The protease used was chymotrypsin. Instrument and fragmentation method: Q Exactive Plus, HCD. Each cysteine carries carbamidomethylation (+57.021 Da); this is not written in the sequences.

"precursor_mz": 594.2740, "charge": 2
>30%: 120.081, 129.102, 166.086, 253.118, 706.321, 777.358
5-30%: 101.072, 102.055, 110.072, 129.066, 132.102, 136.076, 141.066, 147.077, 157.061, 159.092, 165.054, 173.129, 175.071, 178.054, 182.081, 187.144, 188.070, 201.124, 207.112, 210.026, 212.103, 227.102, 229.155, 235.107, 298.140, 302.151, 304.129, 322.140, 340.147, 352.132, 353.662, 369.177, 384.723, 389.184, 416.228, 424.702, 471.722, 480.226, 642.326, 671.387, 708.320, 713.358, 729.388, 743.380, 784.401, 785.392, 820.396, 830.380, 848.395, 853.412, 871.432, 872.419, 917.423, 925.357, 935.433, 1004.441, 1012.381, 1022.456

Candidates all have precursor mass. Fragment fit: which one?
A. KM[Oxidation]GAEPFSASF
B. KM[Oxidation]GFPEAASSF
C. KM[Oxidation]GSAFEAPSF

Option B. b and y ions matched: 6 for A, 13 for B and 4 for C.

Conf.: firm
What each peak is: [(102.055, "E immonium"), (120.081, "F immonium"), (147.077, "internal-SS-CO"), (157.061, "internal-SS-H2O"), (166.086, "y1"), (175.071, "internal-SS"), (227.102, "internal-PE"), (235.107, "y2-H2O"), (253.118, "y2"), (298.140, "internal-PEA"), (302.151, "internal-GFP"), (322.140, "y3-H2O"), (340.147, "y3"), (352.132, "internal-M[Oxidation]GF"), (353.662, "b6++"), (369.177, "internal-PEAA"), (389.184, "b7++"), (416.228, "b4-CH4SO"), (424.702, "b8++"), (480.226, "b4"), (642.326, "b6-CH4SO"), (706.321, "b6"), (708.320, "y7"), (713.358, "b7-CH4SO"), (777.358, "b7"), (784.401, "b8-CH4SO"), (820.396, "a8"), (830.380, "b8-H2O"), (848.395, "b8"), (871.432, "b9-CH4SO"), (917.423, "b9-H2O"), (935.433, "b9"), (1004.441, "b10-H2O"), (1022.456, "b10")]